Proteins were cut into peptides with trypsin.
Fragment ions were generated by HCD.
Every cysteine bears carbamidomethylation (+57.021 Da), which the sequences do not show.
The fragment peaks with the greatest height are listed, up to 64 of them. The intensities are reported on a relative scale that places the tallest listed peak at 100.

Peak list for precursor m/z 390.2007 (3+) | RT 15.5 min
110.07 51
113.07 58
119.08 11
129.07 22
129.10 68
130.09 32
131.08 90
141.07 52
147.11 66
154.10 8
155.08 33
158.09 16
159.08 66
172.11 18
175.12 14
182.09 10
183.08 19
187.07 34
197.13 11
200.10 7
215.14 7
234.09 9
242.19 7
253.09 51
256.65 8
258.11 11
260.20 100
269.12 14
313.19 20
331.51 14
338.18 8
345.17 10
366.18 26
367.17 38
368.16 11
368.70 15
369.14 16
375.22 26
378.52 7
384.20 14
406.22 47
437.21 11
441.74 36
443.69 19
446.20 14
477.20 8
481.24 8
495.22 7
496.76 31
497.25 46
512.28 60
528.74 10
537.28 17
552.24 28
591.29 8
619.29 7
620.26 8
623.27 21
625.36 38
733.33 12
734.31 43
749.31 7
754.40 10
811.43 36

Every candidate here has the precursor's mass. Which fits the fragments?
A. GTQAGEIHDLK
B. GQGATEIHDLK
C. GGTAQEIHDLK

(A)
Matches (b and y ions) = 12 for A, 8 for B and 9 for C.

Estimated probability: 0.90
Ions assigned:
y2	260.20
a2	131.08
y1-18	129.10
b2	159.08
y1	147.11
y4	512.28
b2-18	141.07
int. HD	253.09
imm. H	110.07
y7^2+	406.22
y9-17^2+	497.25
y5	625.36
y7	811.43
y8^2+	441.74
int. GE	187.07
y1-17	130.09
y9-18^2+	496.76
int. IHD	366.18
y3	375.22
int. AG	129.07
y5^2+	313.19
int. QA-28	172.11
y6-18^2+	368.70
b3-18	269.12
prec-18^3+	384.20
b9-18^2+	446.20
int. GEIH	437.21
int. AGE	258.11
y6	754.40
y4^2+	256.65
y2-18	242.19
int. EIHD	495.22
int. QA	200.10